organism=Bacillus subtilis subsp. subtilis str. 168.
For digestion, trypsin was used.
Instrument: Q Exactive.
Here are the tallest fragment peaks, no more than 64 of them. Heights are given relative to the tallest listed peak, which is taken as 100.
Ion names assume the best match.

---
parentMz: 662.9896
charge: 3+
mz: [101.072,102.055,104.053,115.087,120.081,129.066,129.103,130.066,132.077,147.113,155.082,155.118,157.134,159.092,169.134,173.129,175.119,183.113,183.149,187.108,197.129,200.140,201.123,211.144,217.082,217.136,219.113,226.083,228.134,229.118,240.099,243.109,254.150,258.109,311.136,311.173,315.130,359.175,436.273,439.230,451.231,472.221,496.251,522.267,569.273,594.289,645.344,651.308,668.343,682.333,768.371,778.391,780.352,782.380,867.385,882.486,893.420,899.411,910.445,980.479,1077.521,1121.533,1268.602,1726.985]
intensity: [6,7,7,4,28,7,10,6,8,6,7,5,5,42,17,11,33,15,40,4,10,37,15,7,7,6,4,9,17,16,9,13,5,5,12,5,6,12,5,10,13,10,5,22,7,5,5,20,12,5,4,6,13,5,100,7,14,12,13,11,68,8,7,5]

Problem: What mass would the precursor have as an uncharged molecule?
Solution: The value is 1985.947 Da, the product of (m/z − 1.00728) and 3.

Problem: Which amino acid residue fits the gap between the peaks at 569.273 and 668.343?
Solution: The peaks are 99.070 apart, matching valine (V) with residue mass 99.068.

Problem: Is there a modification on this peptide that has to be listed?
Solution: No, nothing to report.

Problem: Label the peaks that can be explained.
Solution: imm Q at 101.072, imm E at 102.055, imm F at 120.081, int(GP) at 155.082, imm W at 159.092, int(PV-CO) at 169.134, y1 at 175.119, int(PI-CO) at 183.149, int(PV) at 197.129, a2 at 201.123, int(PI) at 211.144, int(SE) at 217.082, int(AF) at 219.113, b2 at 229.118, int(NQ) at 243.109, int(GPV) at 254.150, int(PVN) at 311.173, int(PVNQ) at 439.230, y3 at 451.231, b4 at 472.221, y4 at 522.267, b5 at 569.273, y10-H2O(2+) at 594.289, y5 at 651.308, b6 at 668.343, y6 at 780.352, b7 at 782.380, y7 at 867.385, b8-NH3 at 893.420, b8 at 910.445, y8 at 980.479, y9 at 1077.521

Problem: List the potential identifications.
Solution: IDWGPVNQPISEEAFER (99%)